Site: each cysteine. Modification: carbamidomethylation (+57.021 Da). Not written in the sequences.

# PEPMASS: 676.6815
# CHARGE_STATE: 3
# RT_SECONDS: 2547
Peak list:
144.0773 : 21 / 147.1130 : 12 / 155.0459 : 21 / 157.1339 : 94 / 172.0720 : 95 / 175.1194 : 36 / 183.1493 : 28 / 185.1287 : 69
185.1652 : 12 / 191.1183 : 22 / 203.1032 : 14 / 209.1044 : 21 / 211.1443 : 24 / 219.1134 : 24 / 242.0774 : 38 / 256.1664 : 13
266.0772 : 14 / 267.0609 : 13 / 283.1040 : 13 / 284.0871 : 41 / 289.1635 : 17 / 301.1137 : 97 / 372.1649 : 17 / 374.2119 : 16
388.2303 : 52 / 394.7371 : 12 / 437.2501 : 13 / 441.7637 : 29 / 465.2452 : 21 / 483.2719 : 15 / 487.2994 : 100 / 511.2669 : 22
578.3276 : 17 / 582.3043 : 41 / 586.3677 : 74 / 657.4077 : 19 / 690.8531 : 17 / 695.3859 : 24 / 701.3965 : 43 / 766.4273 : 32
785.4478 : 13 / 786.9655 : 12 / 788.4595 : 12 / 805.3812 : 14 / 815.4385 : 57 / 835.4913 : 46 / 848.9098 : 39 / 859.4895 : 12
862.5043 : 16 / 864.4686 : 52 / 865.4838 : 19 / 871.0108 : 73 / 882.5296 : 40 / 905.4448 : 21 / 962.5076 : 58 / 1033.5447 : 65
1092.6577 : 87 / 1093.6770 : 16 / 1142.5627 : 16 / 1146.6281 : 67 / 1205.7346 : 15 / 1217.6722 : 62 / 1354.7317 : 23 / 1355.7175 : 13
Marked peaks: y1 +R (175.12), y2 +N (289.16), y3 +V (388.23), y4 +V (487.30), y5 +V (586.37), y6 +D (701.40), y7 +N (815.44), y8 +F (962.51), y9 +A (1033.54), y10 +L (1146.63), y11 +A (1217.67), y12 +H (1354.73), y15^2+ +PIY (864.47), b2 +NG (172.07), b3 +E (301.11), b2-NH3 (155.05), b3-H2O (283.10), b3-NH3 (284.09), a2 (144.08), int. AL-CO (157.13), int. PI-CO (183.15), int. AL (185.13), int. AF-CO (191.12), int. HA (209.10), int. PI (211.14), int. AF (219.11), int. ALA (256.17), int. YHA (372.16), int. PIYH (511.27), int. PIYHA (582.30), int. PIYHAL (695.39)
Rank 1: NGEPIYHALAFNDVVVNR [secure, 99%]
Modifications: none
Calculated monoisotopic mass: 2027.0225 Da
Precursor error: +0.1 ppm
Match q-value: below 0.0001
Source protein: NAD kinase (ppnK, A0A1B4LD17)
Precursor neutral mass: 2027.023 Da
Residues whose order the peaks leave open: N1-G2, P4-Y6

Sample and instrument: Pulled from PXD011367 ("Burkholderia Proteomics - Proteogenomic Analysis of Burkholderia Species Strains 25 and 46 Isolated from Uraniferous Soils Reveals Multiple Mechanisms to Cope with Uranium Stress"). Sampled organism(s): Burkholderia sp. H5.7(2011). Conditions of this sample: strain: SRS-46; genome: SAMN08567954; material: cells; treatment: untreated (no uranium); dose: 0 µM uranium; time: 1 day; medium: 4 M medium with 0.04% yeast extract. Cleavage enzyme: trypsin. The instrument in this experiment was Q Exactive.